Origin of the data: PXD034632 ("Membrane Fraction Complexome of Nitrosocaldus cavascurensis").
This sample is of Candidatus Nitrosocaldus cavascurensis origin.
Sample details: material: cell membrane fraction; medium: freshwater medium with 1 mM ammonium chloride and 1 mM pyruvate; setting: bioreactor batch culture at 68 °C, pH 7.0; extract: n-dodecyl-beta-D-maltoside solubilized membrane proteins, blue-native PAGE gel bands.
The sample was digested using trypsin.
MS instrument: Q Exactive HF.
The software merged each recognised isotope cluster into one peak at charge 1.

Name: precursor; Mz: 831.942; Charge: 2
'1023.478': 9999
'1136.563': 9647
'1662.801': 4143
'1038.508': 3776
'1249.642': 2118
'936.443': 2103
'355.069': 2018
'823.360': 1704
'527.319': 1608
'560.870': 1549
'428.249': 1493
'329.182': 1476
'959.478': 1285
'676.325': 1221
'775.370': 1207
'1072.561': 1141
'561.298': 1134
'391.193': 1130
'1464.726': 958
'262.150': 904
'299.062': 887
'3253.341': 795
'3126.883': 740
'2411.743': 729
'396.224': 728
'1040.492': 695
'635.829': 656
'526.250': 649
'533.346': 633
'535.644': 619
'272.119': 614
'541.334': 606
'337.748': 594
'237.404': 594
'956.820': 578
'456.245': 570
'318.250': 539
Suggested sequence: VVSQLLSLM[Oxidation]DGLESR
Estimated probability: 99%
Other contenders: n/a
Elemental formula: C70H123N19O25S
Theoretical neutral mass: 1661.8658 Da
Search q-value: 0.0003
Protein's organism: Candidatus Nitrosocaldus
Neutral mass: 1661.869 Da
Order taken from the database: S3-Q4, G11-L12, S14-R15
Annotation: {"y2 +SR": 262.150, "y3 +E": 391.193, "y5 +GL": 561.298, "y6 +D": 676.325, "y7 +M[Oxidation]": 823.360, "y8 +L": 936.443, "y9 +S": 1023.478, "y10 +L": 1136.563, "y11 +L": 1249.642, "y13 +SQ": 1464.726, "b5": 527.319, "y9-CH4SO": 959.478, "y10-CH4SO": 1072.561, "b4-H2O": 396.224, "internal-SQL": 329.182, "internal-VSQL": 428.249}